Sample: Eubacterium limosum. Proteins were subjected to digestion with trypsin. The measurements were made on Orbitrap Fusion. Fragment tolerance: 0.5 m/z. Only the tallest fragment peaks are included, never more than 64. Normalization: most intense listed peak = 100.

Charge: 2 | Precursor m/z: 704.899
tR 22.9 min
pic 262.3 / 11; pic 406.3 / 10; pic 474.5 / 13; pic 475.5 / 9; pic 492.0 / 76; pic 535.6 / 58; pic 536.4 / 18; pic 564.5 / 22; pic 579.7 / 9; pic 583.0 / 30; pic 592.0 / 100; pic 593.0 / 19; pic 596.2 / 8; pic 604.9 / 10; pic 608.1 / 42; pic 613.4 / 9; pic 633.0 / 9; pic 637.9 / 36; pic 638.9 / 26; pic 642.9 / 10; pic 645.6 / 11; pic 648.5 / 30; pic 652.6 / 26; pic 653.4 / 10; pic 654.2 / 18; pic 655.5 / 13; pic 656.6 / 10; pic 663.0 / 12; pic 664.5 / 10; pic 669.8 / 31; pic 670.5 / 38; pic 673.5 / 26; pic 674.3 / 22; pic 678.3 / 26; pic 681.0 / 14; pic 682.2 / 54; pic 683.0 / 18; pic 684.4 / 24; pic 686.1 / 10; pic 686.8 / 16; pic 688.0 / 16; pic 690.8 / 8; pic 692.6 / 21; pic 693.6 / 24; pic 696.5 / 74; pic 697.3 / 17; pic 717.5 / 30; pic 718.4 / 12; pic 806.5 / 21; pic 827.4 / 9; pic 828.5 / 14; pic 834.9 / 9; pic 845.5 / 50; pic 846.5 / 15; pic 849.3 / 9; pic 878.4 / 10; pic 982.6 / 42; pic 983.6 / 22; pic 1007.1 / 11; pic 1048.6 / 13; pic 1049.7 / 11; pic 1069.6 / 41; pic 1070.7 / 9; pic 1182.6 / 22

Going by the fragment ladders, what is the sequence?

The precursor m/z of 704.899 at charge 2+ translates to a neutral mass of 1407.783 Da.

y series, read from the C-terminus, starting from water plus a proton (19.018):
y2 262.3: +243.3 = a gap, perhaps D + K/Q, or E + N, or G + W, or R + S
y4 474.5: +212.2 = a gap, perhaps D + P, or L/I + V
y6 717.5: +243.0 = a gap, perhaps D + K/Q, or E + N, or G + W, or R + S
y7 845.5: +128.0 = K/Q
y8 982.6: +137.1 = H
y9 1069.6: +87.0 = S
y10 1182.6: +113.0 = L/I
Subtract the last y ion from the whole peptide (MH+): 226.2 = a gap, perhaps E + P, or L/I + L/I

b fragments, read from the N-terminus, starting with one proton (1.007):
b ion 564.5: +563.5 = an open gap
b ion 692.6: +128.1 = K/Q
b ion 806.5: +113.9 = N
b ion 1048.6: +242.1 = a gap, perhaps E + L/I, or K/Q + N
The whole peptide (MH+ - H2O) lies 342.2 above the last b ion, matching a gap, perhaps R + W

Across the two ladders, b 806.5 to the complement of y 474.5: 128.8 = E
Across the two ladders, b 1048.6 to the complement of y 474.5: 113.3 = L/I
Across the two ladders, b 1048.6 to the complement of y 262.3: 98.9 = V

Result: [226.2 Da]LSH(K/Q)NELV[243.3 Da], incomplete where a mass is shown. L stands for leucine or isoleucine, which have the same mass.

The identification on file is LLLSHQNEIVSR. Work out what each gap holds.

Gap 226.2 -> LL (226.168)
Gap 243.3 -> SR (243.133)
Whole peptide: calculated 1407.783 Da, measured 1407.783.

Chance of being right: 0.99
Peak annotations: 262.3 is y2 | 474.5 is y4 | 492.0 is y8++ | 535.6 is y9++ | 564.5 is b5 | 592.0 is y10++ | 648.5 is y11++ | 664.5 is a6 | 692.6 is b6 | 717.5 is y6 | 718.4 is y6 isotope | 806.5 is b7 | 828.5 is y7-NH3 | 845.5 is y7 | 846.5 is y7 isotope | 982.6 is y8 | 983.6 is y8 isotope | 1048.6 is b9 | 1049.7 is b9 isotope | 1069.6 is y9 | 1070.7 is y9 isotope | 1182.6 is y10